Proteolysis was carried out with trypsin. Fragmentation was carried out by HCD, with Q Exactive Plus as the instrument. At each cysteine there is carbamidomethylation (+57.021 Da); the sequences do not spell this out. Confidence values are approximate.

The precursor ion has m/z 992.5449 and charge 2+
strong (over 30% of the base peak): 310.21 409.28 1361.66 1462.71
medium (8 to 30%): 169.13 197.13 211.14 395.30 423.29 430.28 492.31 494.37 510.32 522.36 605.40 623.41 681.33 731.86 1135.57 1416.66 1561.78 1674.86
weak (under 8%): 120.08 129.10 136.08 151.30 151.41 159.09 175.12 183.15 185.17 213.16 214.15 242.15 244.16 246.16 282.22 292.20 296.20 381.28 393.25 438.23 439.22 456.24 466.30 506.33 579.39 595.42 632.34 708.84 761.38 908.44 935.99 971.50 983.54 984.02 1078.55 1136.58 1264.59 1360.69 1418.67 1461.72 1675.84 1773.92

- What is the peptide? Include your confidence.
  1. IPVLVTPEGGIFESN[+0.9840]AIAR (confident, 98%)

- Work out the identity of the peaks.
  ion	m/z
immonium F	120.08
PV-CO internal	169.13
y1	175.12
a2	183.15
VL-CO internal	185.17
PV internal	197.13
b2	211.14
VL internal	213.16
y2	246.16
a3	282.22
b3-H2O	292.20
b3	310.21
a4	395.30
PVLV internal	409.28
b4	423.29
y4	430.28
a5	494.37
PVLVT internal	510.32
b5	522.36
a6	595.42
b6-H2O	605.40
b6	623.41
y13^2+	681.33
y14^2+	731.86
y7	761.38
y8	908.44
y18^2+	935.99
p-NH3^2+	984.02
y10	1078.55
y11	1135.57
y13	1361.66
y14	1462.71
y15	1561.78
y16	1674.86
y17	1773.92

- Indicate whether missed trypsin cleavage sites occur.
  No missed sites.